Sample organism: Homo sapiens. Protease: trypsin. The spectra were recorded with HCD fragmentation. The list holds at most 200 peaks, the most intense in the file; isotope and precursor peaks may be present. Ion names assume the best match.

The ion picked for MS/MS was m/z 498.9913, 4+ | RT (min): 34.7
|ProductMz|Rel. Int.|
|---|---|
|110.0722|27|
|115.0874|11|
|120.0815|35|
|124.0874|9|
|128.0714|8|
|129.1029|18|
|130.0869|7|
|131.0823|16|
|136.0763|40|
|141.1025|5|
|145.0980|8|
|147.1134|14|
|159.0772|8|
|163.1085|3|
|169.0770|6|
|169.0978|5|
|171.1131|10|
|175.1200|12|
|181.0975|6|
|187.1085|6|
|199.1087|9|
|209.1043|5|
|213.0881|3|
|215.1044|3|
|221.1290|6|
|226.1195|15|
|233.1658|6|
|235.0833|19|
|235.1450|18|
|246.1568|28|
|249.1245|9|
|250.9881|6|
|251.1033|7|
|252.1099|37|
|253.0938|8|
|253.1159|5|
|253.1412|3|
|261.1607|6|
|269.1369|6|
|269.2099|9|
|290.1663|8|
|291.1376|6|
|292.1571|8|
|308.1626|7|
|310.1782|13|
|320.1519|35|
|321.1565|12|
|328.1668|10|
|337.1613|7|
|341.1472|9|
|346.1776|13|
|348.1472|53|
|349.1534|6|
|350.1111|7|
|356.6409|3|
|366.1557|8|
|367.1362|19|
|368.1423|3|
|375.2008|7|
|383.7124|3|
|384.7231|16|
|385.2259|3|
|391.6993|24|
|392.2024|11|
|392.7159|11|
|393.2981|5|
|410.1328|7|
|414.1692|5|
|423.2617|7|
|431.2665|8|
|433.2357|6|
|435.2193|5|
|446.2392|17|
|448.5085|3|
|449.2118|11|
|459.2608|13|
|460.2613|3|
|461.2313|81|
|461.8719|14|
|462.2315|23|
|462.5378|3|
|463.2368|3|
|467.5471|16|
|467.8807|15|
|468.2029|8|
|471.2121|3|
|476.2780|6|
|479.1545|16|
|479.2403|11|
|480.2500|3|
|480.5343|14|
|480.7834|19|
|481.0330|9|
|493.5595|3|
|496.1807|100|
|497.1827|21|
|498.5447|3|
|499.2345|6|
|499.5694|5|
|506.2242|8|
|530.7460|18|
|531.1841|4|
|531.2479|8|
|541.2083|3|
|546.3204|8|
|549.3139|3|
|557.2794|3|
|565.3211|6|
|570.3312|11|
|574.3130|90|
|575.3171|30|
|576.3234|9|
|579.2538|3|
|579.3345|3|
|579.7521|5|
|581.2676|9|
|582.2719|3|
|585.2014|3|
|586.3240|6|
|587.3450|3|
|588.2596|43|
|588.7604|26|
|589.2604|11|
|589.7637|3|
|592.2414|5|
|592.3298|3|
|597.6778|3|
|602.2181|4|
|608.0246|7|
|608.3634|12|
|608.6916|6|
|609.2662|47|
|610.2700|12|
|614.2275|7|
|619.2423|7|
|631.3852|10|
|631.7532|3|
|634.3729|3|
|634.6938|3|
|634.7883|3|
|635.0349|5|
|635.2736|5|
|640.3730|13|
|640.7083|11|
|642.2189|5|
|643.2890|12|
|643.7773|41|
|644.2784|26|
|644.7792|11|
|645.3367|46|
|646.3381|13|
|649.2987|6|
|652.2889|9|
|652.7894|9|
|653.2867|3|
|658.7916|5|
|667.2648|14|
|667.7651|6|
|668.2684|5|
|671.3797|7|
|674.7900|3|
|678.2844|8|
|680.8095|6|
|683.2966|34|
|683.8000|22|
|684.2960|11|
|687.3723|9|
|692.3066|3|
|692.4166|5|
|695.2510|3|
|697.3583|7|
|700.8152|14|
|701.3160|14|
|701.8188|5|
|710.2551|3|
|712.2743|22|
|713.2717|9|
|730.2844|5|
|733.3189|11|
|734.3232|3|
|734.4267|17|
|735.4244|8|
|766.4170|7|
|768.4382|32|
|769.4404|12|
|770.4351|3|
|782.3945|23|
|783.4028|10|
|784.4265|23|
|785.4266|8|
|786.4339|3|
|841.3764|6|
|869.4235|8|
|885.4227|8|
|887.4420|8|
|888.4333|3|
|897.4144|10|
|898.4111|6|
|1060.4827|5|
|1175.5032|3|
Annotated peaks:
mz,ion
645.3367,y6
588.2596,y10++
643.7773,y11-NH3++
136.0763,Imm-Y
246.1568,y2
110.0722,Imm-H
588.7604,y10++ 13C
644.2784,y11-NH3++ 13C
391.6993,y7++
782.3945,y7
530.7460,y9++
446.2392,y4
467.5471,y12+++
467.8807,y12+++ 13C
700.8152,y12++
701.3160,y12++ 13C
646.3381,y6 13C
175.1200,y1
643.2890,y11-H2O++
644.7792,y11-NH3++ 13C2
392.2024,y7++ 13C
589.2604,y10++ 13C2
449.2118,y8++
783.4028,y7 13C
897.4144,y8
652.7894,y11++ 13C
652.2889,y11++
341.1472,internal PQD
531.2479,y9++ 13C
619.2423,internal PQDYD
337.1613,internal HAQ
375.2008,y3
898.4111,y8 13C
1060.4827,y9
701.8188,y12++ 13C2
579.7521,y10-NH3++
531.1841,internal DYDH
579.2538,y10-H2O++
589.7637,y10++ 13C3
1175.5032,y10
692.3066,y12-NH3++
653.2867,y11++ 13C2
Putative IDs:
1) (carb)-HWILPQDYDHAQAEAR (prob. 99%)
Modified residues: carbamylation on the N-terminus
Chemical formula: C88H125N27O27
Mass error: +6.1 ppm
Explained intensity: 26%
Bond coverage: 11 of 15
Protein match: Reticulocalbin-1 (RCN1, Q15293)
Position in protein: 271-286
Observed mass: 1991.936 Da
Residues whose order the peaks leave open: H1-L4, A11-Q12